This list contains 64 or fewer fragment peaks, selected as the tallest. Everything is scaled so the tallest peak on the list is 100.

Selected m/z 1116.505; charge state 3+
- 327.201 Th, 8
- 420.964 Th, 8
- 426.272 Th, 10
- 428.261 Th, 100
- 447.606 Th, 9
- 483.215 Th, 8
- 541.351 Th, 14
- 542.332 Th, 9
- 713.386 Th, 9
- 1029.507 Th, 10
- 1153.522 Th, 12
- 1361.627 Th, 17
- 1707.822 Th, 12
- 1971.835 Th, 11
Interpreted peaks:
* 428.261 = y4
* 541.351 = y5 +I
* 713.386 = y7 +GD
* 1029.507 = y11
* 1361.627 = y15
Peptide call: DGALNFVDEHDEVM[+15.9949]VEGIGGSMGGAMGDIPGVR (confidence 60%)
Observed mass: 3346.493 Da

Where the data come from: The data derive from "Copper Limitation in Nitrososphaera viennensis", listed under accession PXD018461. Organism of origin: Nitrososphaera viennensis EN76. Biomass filtered, bead-beating lysis, TRIzol protein extraction, methanol/acetone wash, in-solution Lys-C/trypsin digestion, desalting; 0.5 µg peptides on EASY-Spray C18, label-free DDA HCD on Q Exactive Plus. The sample: strain: EN76; material: cells; treatment: copper limitation (TETA chelator); time: 13 days; extract: TRIzol protein extract. Protease used: trypsin. Mass spectrometer used: Q Exactive Plus. Note that fragments of known charge are reported as if singly charged.